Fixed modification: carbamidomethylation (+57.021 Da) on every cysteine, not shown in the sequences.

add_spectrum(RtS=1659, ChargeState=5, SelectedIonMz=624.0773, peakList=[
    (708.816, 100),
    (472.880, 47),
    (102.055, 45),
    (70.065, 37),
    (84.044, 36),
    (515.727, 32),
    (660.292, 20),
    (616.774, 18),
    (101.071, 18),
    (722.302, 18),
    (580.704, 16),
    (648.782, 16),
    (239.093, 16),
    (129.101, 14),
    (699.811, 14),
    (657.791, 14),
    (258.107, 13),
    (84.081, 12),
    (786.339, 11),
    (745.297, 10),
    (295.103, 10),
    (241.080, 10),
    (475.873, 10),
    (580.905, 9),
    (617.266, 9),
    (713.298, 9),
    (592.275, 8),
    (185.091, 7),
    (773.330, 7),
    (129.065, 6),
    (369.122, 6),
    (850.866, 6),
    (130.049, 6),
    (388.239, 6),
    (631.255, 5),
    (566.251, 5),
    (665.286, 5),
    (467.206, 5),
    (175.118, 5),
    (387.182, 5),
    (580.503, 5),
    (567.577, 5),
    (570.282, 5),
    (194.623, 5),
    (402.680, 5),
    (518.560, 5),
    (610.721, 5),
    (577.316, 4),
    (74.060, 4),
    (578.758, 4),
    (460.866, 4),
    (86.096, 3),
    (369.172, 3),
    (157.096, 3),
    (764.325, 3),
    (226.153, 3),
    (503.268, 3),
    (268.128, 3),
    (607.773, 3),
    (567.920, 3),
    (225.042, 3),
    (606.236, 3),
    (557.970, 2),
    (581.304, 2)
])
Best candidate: KEEEDNPKGEGTEQEPSTTPEADDDGRR
Confidence in the match: 99%
Other contenders: none found
Modified residues: none | Formula: C123H194N38O57 | Theoretical neutral mass: 3115.3450 Da | Bonds covered: 17 of 27 | From protein: Cleavage and polyadenylation specificity factor subunit 1 (CPSF1, Q10570) | Species: Homo sapiens | Neutral mass: 3115.350 Da | Order not shown by the fragments: K1-E3, E4-D5, P7-E10, G11-T12, A22-D24, G26-R27
What each peak is: {"y(1)": 175.118, "y(3)": 388.239, "y(3)²⁺": 194.623, "y(4)": 503.268, "y(7)²⁺": 402.680, "y(8)²⁺": 467.206, "y(9)²⁺": 515.727, "y(10)²⁺": 566.251, "y(11)²⁺": 616.774, "y(12)²⁺": 660.292, "y(13)²⁺": 708.816, "y(13)³⁺": 472.880, "y(14)²⁺": 773.330, "b(3)": 387.182, "b(5)": 631.255, "b(6)": 745.297, "b(10)²⁺": 578.758, "b(12)²⁺": 657.791, "b(13)²⁺": 722.302, "b(14)²⁺": 786.339, "b(15)²⁺": 850.866, "b(15)³⁺": 567.577, "y(11)-H2O²⁺": 607.773, "y(13)-H2O²⁺": 699.811, "y(14)-H2O²⁺": 764.325, "b(3)-H2O": 369.172, "b(3)-H2O²⁺": 185.091, "b(12)-H2O²⁺": 648.782, "b(13)-H2O²⁺": 713.298, "internal PK": 226.153, "internal EQ": 258.107, "internal PKGEGT": 570.282, "imm. P": 70.065, "imm. T": 74.060, "imm. E-H2O": 84.044, "imm. K-NH3": 84.081, "imm. Q": 101.071, "imm. E": 102.055}

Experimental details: The sample was obtained from Homo sapiens. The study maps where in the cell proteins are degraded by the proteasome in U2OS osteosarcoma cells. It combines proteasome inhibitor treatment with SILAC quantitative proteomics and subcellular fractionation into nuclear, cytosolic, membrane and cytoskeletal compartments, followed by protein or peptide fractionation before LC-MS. Cleavage enzyme: trypsin. The fragmentation method was HCD.